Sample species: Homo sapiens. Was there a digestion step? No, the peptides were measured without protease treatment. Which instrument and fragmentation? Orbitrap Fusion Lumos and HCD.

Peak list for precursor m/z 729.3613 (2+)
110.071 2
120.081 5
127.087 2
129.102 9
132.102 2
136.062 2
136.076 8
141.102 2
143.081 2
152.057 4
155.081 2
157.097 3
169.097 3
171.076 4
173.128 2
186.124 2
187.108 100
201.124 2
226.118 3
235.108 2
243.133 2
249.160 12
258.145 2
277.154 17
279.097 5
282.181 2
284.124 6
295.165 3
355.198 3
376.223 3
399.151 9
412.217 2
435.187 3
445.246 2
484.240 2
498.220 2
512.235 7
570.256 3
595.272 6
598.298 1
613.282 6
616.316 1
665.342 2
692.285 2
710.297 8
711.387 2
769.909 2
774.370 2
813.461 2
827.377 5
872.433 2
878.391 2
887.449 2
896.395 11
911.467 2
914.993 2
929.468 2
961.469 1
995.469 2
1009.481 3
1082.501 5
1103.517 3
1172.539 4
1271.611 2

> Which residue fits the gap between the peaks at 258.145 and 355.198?
Subtraction gives 97.053, which matches the residue mass of proline (P) (97.053).

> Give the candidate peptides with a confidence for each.
IYVPADDLTDPAPA
Certainty: 99%

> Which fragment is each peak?
136.08 = immonium Y, 169.10 = y2-H2O, 187.11 = y2, 249.16 = a2, 258.15 = y3, 277.15 = b2, 284.12 = int PAD, 355.20 = y4, 376.22 = b3, 399.15 = int PADD, 512.24 = int PADDL, 613.28 = int PADDLT, 774.37 = b7, 887.45 = b8, 896.40 = y9-H2O, 1082.50 = y11, 1103.52 = b10, 1271.61 = b12

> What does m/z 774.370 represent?
m/z 774.370 corresponds to b7, i.e. the first 7 residues (IYVPADD), charge 1+.

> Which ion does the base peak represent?
Ion y2 is the peak at m/z 187.108: the last 2 residues (PA), charge 1+.

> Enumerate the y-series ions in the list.
y2, y3, y4 and y11.

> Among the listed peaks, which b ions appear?
b2, b3, b7, b8, b10 and b12.